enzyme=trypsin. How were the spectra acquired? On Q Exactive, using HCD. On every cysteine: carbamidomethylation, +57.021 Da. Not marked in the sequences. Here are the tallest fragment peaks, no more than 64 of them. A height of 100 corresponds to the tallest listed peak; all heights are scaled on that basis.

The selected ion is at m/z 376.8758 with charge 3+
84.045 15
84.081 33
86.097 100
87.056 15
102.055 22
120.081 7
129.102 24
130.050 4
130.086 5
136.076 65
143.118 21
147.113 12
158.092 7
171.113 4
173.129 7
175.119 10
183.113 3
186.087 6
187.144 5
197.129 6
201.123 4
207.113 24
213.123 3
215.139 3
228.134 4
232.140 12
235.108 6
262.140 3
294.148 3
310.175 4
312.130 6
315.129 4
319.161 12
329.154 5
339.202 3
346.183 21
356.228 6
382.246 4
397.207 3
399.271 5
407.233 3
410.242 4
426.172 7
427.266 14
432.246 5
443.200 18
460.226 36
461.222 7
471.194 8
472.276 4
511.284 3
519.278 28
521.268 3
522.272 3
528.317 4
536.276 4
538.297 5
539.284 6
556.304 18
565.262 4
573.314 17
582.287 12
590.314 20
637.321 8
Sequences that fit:
* KLNAEINNGR - almost certain
Modifications: none | Chemical formula: C46H81N17O16 | Calculated mass: 1127.6047 Da | Share of listed intensity explained: 51% | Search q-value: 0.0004 | Measured neutral mass: 1127.606 Da
Annotated peaks: 84.045 -> E-H2O immonium | 84.081 -> K-NH3 immonium | 86.097 -> L/I immonium | 87.056 -> N immonium | 102.055 -> E immonium | 158.092 -> y1-NH3 | 175.119 -> y1 | 232.140 -> y2 | 315.129 -> int NAE | 329.154 -> y3-NH3 | 339.202 -> b3-NH3 | 346.183 -> y3 | 356.228 -> b3 | 399.271 -> a4 | 410.242 -> b4-NH3 | 427.266 -> b4 | 443.200 -> y4-NH3 | 460.226 -> y4 | 528.317 -> a5 | 538.297 -> b5-H2O | 539.284 -> b5-NH3 | 556.304 -> b5 | 573.314 -> y5